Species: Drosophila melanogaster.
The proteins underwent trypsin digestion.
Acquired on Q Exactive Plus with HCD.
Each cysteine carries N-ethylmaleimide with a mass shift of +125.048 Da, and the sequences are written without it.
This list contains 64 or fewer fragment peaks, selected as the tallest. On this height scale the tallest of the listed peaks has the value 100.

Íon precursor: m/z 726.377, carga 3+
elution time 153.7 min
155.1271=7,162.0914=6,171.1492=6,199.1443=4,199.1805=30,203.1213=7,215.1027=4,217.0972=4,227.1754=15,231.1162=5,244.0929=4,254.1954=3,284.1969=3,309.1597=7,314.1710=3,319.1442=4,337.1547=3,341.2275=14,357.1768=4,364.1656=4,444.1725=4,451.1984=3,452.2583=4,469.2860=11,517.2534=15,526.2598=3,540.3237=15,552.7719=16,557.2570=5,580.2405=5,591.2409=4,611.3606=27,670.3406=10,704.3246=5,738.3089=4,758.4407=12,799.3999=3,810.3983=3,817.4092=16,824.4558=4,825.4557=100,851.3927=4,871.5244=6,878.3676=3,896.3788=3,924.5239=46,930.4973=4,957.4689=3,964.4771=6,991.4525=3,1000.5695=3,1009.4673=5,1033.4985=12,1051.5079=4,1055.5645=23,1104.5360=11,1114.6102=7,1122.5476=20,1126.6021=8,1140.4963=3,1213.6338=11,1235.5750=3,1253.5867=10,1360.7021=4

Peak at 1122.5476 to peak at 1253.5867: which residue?
A difference of 131.0391 is observed; it matches methionine (M), residue mass 131.0405.

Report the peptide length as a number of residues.
21 residues in total.

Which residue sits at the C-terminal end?
Lysine [K].

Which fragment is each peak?
155.1271 [y1], 171.1492 [internal VV-CO], 199.1443 [internal VV], 199.1805 [a2], 203.1213 [internal MV-CO], 215.1027 [internal VD], 227.1754 [b2], 231.1162 [internal MV], 244.0929 [internal GAD], 254.1954 [y2], 284.1969 [b3], 314.1710 [internal VVD], 341.2275 [y3], 357.1768 [internal IGAD], 469.2860 [y4], 540.3237 [y5], 611.3606 [y6], 670.3406 [b7], 799.3999 [b8-H2O], 810.3983 [y15-NH3 2+], 817.4092 [b8], 825.4557 [y8], 924.5239 [y9], 964.4771 [b9], 1033.4985 [b10-H2O], 1051.5079 [b10], 1055.5645 [y10], 1104.5360 [b11-H2O], 1122.5476 [b11], 1126.6021 [y11], 1213.6338 [y12], 1235.5750 [b12-H2O], 1253.5867 [b12], 1360.7021 [y13]

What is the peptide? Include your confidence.
IIGADAEFFSAMVVDAAQSVK[Label:13C(6)15N(2)]
Confidence: 0.99

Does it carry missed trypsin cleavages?
It has none.